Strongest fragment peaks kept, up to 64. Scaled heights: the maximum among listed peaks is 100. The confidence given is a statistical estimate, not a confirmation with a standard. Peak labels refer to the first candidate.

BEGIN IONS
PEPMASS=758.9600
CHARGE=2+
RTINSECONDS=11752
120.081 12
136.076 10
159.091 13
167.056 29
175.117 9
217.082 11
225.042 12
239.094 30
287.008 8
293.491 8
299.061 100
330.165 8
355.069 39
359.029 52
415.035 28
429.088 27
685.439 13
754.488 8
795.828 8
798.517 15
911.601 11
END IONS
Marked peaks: 136.076 [immonium Y]; 175.117 [y(1)]; 217.082 [b(2)]; 330.165 [b(3)]; 685.439 [y(6)]; 798.517 [y(7)]; 911.601 [y(8)]
First choice: SELYLILGNLLLR
Confidence: almost certain, 99%
PTMs: none | Mass error: +2.0 ppm | Explained intensity: 17% | Cleavages seen: 6 of 12 | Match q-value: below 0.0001 | Protein: CYtochrome P450 family (cyp-35a5, O44649) | Residues: 449-461 | Protein's organism: Caenorhabditis elegans | Order not fixed by the main ion series: S1-E2, Y4-L5, G8-L12

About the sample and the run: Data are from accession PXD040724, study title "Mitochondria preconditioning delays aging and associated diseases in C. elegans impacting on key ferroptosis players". The sample was sourced from Caenorhabditis elegans. Recorded for this sample: material: whole worms; extract: tryptic digest of worm lysate. The protease used was trypsin. Instrument for these spectra: Q Exactive.